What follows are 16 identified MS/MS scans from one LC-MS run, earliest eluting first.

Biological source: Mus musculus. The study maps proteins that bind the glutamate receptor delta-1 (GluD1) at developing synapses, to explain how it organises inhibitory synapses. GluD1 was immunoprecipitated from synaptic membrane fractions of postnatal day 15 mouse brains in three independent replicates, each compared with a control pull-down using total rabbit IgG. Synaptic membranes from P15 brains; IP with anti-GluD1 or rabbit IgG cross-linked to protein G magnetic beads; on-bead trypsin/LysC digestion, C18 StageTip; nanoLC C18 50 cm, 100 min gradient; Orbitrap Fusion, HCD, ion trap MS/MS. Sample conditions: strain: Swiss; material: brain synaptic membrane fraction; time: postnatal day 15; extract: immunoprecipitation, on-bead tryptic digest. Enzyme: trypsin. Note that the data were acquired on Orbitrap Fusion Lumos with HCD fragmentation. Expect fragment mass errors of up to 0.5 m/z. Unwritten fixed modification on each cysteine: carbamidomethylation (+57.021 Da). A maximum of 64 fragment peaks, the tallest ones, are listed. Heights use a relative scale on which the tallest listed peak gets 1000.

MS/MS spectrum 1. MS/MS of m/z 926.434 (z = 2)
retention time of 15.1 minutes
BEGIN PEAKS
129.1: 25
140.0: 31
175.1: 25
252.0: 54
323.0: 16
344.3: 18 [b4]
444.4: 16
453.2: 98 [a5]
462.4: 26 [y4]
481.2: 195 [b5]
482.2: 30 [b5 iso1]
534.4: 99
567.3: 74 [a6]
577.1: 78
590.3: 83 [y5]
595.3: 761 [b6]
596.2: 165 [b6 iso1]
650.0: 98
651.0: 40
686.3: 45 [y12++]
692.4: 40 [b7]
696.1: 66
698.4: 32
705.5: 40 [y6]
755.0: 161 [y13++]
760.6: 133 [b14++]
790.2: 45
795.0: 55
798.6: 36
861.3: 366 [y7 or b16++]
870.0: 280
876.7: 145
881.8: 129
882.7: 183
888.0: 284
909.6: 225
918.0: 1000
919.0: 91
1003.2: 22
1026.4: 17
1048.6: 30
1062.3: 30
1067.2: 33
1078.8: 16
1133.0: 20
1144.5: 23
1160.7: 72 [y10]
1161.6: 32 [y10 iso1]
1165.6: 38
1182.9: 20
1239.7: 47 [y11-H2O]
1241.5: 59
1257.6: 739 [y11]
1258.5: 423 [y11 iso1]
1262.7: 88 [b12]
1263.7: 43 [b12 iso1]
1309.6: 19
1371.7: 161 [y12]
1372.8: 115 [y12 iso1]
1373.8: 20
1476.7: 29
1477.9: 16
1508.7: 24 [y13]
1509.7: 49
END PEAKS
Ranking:
1. ASNAHNPPSDRDKESNI: 99%

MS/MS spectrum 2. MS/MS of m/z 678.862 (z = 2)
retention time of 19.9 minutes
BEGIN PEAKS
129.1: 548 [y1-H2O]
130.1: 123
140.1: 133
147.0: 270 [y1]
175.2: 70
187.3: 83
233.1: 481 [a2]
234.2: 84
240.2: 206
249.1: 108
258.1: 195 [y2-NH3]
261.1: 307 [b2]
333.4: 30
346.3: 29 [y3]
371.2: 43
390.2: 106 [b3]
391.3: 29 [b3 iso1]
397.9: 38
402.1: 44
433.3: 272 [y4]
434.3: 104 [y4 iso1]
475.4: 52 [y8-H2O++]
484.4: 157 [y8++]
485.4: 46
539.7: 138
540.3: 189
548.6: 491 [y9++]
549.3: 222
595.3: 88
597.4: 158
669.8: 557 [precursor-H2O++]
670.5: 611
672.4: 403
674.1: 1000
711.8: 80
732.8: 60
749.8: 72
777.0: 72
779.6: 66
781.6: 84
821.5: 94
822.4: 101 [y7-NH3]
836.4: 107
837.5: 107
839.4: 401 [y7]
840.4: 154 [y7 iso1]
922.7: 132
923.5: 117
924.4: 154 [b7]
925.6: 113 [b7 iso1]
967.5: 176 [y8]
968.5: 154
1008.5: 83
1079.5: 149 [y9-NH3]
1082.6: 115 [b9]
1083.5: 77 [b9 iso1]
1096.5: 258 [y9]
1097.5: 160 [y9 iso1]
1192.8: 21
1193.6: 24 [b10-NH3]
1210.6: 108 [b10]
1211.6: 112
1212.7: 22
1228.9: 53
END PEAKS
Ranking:
1. FLEKYKDSAQK: 99%

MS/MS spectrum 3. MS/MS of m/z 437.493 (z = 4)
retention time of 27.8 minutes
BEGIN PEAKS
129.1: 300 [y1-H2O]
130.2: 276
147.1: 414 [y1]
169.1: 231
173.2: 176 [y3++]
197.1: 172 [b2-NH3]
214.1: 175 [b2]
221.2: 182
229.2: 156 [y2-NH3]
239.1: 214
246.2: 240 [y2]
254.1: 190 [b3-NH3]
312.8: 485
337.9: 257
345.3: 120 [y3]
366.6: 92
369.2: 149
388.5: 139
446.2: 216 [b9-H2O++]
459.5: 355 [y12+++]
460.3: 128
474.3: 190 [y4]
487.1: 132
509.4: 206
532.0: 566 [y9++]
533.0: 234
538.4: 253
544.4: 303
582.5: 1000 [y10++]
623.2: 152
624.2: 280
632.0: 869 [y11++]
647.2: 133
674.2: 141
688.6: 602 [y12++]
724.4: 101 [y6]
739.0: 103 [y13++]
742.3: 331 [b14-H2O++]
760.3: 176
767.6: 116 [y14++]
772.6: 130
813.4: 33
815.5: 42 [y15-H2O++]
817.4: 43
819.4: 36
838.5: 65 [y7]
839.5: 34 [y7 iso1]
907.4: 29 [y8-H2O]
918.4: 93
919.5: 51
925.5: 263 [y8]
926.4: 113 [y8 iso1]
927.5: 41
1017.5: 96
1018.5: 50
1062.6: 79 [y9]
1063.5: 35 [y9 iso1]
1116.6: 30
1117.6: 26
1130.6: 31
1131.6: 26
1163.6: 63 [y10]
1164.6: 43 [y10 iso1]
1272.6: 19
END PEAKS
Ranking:
1. VNGTLVTHSNHLEVVK: 99%

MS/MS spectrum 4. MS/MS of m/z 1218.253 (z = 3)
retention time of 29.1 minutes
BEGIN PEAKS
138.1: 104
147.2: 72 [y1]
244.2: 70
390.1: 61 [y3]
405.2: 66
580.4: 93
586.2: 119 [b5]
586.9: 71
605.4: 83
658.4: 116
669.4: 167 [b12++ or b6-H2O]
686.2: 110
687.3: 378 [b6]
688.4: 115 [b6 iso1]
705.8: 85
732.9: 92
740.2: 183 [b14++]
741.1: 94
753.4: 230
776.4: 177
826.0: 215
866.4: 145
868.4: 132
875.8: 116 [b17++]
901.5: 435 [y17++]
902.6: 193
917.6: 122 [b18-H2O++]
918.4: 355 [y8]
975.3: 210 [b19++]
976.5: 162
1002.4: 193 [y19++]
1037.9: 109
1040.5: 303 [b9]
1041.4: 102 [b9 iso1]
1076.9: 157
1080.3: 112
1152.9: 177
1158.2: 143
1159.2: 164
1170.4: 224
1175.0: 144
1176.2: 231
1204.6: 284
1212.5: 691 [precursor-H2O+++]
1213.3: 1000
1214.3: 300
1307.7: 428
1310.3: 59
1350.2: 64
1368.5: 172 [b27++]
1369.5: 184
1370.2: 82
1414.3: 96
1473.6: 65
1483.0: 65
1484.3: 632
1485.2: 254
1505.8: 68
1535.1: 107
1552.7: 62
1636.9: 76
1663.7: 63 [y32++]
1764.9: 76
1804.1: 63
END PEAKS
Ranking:
1. KAQEETPQQPEAAAAVTTPVTPAGHSHPETNSNEK: 90%

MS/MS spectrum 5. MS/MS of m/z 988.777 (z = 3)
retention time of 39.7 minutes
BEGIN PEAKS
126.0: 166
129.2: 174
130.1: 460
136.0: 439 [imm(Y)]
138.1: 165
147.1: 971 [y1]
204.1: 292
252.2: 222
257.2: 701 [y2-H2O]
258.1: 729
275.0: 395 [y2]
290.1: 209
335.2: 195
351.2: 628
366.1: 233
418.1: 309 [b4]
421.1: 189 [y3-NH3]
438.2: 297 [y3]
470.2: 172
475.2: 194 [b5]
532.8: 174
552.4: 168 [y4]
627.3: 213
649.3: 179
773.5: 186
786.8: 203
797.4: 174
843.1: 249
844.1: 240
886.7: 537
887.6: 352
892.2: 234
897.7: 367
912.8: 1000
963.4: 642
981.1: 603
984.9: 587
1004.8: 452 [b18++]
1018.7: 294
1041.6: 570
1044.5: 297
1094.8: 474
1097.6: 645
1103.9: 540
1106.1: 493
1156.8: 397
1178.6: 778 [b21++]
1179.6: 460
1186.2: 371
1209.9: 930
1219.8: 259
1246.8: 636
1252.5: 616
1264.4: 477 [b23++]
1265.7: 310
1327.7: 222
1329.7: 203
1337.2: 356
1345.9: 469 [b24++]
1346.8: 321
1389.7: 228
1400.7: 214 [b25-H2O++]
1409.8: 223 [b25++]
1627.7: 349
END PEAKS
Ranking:
1. TSQTGPSAQQQRPYGYEQGQYGNYQQ: 90%

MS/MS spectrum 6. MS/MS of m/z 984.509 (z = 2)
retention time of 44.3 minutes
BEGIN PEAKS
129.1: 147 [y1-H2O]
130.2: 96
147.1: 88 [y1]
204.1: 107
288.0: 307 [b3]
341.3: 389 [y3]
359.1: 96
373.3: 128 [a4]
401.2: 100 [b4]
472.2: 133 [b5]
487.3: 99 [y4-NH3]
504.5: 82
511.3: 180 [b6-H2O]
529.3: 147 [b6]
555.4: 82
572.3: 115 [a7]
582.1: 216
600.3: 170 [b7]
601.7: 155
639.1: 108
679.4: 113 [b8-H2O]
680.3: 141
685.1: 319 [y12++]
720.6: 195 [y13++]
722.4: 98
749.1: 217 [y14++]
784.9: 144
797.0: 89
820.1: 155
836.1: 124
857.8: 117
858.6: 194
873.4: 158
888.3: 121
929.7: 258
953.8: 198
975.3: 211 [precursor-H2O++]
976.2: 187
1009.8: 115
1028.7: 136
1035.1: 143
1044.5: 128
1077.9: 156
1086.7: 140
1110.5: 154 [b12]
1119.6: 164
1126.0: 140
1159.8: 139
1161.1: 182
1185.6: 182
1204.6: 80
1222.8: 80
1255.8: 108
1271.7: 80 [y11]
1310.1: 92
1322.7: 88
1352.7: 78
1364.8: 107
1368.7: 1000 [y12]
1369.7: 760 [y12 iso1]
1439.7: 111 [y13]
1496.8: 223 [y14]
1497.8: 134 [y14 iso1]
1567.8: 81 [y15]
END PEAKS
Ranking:
1. SEALAGAPLDNAPKEYPPK: 98%

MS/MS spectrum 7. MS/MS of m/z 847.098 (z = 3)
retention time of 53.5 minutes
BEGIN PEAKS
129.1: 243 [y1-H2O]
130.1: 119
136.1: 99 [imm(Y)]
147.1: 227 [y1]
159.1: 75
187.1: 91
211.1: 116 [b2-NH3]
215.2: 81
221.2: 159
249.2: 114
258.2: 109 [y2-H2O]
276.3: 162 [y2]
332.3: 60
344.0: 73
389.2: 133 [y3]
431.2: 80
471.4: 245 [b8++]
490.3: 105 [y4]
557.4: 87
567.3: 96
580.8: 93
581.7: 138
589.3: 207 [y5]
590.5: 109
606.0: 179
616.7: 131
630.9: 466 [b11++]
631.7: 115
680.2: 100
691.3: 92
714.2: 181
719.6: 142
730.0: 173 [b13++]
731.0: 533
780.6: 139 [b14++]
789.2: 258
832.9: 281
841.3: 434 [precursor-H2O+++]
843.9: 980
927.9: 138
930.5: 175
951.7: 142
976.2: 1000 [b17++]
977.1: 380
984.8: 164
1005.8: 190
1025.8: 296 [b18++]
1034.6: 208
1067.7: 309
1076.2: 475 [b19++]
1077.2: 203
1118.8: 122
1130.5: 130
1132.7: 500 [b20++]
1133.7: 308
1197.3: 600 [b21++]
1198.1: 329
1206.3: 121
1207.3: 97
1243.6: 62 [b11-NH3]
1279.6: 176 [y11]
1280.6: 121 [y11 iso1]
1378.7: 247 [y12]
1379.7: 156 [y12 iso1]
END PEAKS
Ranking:
1. ARRQNGEEGYVPTTYIDVTLEK: 90%

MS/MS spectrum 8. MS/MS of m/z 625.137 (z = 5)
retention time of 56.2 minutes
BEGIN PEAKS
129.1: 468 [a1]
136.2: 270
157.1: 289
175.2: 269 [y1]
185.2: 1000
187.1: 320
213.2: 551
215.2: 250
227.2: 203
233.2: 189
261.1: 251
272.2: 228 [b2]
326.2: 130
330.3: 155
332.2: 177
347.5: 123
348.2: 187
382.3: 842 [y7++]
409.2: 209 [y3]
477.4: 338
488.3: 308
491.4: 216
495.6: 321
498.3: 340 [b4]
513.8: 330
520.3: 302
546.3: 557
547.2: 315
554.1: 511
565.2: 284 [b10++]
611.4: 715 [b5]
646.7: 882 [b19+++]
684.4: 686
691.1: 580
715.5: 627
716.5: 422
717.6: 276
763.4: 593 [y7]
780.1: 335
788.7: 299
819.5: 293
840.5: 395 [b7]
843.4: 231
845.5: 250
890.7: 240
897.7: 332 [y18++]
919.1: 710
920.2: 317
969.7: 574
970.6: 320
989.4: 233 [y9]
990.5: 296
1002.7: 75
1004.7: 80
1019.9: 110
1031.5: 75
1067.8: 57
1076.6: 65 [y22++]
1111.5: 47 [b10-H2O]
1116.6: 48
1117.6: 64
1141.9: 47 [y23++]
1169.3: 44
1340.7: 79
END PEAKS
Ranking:
1. RDILITQMGTAQGVGLKPGPVPEPGAEPHR: 90%

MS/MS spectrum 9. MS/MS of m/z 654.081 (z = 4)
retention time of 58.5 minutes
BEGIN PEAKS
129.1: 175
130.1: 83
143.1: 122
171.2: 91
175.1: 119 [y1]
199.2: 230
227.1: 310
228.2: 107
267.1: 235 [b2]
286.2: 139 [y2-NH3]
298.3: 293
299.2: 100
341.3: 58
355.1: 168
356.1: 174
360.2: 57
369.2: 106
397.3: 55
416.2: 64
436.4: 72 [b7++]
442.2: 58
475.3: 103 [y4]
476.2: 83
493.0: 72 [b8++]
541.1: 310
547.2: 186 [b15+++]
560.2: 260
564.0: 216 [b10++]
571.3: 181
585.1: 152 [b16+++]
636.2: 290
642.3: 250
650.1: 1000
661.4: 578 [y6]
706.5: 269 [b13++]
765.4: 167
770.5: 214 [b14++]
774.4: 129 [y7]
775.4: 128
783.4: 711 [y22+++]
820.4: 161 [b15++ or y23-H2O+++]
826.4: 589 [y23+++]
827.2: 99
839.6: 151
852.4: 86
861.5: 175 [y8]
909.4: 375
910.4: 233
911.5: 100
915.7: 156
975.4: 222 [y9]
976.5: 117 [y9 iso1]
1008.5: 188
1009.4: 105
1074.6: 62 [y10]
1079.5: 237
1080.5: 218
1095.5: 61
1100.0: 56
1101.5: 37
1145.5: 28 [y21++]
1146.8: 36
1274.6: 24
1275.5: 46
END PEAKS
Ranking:
1. HEGFERDLAALGDKVNSLGETAQR: 99%

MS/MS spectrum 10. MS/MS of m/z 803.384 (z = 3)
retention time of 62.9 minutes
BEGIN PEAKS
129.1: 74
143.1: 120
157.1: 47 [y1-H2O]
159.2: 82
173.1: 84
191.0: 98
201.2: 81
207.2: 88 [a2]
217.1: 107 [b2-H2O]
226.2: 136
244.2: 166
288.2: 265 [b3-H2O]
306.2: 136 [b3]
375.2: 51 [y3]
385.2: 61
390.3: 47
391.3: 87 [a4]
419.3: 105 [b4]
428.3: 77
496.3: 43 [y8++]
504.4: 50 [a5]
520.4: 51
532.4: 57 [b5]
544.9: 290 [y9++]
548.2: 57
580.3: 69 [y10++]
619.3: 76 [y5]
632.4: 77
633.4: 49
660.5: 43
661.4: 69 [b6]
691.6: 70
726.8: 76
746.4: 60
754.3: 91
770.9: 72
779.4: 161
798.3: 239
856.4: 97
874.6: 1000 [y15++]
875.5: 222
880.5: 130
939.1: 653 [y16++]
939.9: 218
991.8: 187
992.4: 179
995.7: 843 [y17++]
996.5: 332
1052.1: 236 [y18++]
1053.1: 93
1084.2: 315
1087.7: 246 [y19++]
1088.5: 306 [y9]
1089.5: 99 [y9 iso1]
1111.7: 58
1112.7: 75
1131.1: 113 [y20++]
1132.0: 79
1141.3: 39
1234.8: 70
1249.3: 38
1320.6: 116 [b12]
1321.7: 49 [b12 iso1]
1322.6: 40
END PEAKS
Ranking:
1. FSALLEPSRFTAPQEDEDEAR: 99%

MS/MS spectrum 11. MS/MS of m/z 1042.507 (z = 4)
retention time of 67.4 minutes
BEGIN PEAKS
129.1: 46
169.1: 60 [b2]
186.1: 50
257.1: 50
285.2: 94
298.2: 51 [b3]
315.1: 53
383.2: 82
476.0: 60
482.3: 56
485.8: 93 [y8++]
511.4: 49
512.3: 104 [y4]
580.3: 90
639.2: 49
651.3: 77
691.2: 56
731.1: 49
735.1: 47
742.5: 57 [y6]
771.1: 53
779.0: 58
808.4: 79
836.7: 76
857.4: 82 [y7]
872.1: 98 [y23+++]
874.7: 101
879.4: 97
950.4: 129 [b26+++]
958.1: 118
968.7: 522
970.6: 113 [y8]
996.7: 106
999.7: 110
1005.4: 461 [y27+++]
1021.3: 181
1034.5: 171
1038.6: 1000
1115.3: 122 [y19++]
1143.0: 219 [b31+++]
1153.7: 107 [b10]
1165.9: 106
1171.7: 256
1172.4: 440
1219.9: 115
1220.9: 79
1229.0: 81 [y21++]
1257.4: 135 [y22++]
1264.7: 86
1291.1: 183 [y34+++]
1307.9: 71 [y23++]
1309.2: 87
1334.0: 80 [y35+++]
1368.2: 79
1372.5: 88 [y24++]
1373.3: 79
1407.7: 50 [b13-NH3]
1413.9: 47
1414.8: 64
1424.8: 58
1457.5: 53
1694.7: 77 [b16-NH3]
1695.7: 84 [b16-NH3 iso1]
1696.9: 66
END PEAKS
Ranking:
1. APEPNNHTEYASIETGKVPRPEDTLTYADLDMVHLSR: 90%

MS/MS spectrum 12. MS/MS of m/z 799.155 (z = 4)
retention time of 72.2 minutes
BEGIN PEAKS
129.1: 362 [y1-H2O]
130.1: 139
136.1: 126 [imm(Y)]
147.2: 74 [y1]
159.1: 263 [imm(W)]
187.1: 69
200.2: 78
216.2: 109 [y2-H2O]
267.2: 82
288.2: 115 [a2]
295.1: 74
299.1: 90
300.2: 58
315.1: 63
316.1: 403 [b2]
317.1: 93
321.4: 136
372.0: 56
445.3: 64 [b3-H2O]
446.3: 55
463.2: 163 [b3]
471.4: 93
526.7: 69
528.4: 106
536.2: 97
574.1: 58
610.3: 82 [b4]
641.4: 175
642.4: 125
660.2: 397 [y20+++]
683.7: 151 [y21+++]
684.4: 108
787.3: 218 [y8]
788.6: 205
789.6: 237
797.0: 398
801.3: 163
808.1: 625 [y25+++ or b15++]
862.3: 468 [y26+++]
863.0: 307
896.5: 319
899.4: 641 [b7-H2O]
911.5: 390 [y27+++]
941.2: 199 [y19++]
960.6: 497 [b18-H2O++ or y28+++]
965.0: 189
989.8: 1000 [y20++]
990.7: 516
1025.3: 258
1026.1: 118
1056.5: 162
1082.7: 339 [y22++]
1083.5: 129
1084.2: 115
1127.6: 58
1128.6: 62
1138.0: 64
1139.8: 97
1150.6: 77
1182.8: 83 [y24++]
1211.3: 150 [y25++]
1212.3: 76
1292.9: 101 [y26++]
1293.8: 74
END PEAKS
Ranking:
1. WEFFYGSLDAPSSGAKPPEQVLPSRGVGSK: 90%

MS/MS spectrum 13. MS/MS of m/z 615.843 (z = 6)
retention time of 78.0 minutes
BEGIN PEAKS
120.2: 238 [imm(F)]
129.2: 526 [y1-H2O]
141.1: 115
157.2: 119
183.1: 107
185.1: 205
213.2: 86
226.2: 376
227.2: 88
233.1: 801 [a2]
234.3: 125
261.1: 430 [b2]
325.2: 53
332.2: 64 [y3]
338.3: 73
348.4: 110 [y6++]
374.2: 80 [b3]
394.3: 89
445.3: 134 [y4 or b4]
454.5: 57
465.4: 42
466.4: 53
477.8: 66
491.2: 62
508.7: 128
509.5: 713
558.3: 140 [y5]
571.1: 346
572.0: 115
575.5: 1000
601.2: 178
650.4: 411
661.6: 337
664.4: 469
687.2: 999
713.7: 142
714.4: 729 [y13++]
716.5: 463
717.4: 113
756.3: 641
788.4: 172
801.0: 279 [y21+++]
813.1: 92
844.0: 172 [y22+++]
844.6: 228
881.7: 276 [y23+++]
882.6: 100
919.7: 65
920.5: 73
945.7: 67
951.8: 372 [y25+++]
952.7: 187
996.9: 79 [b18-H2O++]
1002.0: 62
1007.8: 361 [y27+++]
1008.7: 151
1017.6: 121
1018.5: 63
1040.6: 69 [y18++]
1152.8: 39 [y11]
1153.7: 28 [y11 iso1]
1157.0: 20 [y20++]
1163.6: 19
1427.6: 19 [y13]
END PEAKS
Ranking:
1. LFLAPKPAPILESSFKDRDHFQLGSLSHLLNAK: 90%

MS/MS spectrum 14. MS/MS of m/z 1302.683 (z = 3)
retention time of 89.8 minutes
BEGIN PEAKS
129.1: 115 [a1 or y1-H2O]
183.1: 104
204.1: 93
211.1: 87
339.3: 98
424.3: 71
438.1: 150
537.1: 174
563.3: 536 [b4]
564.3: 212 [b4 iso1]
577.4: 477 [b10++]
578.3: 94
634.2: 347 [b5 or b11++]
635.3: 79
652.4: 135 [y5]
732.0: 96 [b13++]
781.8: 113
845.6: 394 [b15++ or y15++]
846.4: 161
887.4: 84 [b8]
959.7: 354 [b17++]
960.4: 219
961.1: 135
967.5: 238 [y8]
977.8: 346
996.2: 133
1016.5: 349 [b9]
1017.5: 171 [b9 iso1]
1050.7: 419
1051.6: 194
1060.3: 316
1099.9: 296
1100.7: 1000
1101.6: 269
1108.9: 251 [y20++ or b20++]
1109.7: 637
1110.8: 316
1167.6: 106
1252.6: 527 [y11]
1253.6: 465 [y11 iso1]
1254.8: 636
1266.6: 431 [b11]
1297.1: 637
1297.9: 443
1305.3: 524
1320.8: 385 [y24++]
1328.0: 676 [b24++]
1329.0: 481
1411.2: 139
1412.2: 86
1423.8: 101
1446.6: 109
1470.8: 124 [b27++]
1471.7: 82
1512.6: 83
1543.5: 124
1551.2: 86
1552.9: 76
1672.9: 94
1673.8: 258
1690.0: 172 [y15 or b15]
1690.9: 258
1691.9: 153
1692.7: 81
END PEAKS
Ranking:
1. RYQDAPGVEHIPVVQIDLSVPLKVPGMPMSDQYVK: 90%

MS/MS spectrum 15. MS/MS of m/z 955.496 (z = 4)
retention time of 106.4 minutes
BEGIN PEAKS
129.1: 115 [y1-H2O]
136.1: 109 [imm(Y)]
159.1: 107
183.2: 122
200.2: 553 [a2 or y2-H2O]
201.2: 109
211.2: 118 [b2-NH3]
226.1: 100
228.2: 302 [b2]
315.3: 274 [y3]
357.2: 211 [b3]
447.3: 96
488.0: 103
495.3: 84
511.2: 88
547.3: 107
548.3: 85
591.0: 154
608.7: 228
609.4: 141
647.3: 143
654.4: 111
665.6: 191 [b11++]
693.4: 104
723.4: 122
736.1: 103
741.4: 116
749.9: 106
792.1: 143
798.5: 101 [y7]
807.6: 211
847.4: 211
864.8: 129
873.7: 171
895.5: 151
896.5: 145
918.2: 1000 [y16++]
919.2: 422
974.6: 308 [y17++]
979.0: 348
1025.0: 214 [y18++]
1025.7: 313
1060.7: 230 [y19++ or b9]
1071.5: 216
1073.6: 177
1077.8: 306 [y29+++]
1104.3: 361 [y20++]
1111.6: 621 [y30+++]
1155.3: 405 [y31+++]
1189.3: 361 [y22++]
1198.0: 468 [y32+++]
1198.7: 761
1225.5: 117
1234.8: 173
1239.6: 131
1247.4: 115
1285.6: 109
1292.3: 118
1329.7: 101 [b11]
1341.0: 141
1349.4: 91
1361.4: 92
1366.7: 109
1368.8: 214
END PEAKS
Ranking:
1. NIEMTQEDVRLIGLSATLPNYEDVATFLRVDPAK: 90%

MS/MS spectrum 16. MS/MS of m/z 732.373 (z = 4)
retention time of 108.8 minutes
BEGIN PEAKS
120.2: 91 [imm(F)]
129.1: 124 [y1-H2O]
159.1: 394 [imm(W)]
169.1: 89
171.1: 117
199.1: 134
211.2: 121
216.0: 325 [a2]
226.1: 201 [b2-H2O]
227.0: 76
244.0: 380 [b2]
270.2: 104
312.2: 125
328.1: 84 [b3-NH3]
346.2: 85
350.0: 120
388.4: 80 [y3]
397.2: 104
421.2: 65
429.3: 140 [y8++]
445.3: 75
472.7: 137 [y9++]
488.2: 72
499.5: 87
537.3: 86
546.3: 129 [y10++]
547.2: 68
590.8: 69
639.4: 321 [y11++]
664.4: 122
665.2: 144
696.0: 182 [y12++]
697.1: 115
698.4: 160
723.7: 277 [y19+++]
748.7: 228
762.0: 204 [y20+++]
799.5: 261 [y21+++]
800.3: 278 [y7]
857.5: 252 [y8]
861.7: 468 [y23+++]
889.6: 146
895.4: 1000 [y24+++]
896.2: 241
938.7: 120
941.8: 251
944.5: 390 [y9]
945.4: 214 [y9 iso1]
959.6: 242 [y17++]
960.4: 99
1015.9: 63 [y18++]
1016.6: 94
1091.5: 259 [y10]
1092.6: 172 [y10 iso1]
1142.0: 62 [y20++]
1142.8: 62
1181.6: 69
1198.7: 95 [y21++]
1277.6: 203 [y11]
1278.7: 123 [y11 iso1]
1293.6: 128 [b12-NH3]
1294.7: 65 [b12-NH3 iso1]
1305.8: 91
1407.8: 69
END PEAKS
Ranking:
1. NETSVIDHIGEDLLIWFSGPGEEKLK: 99%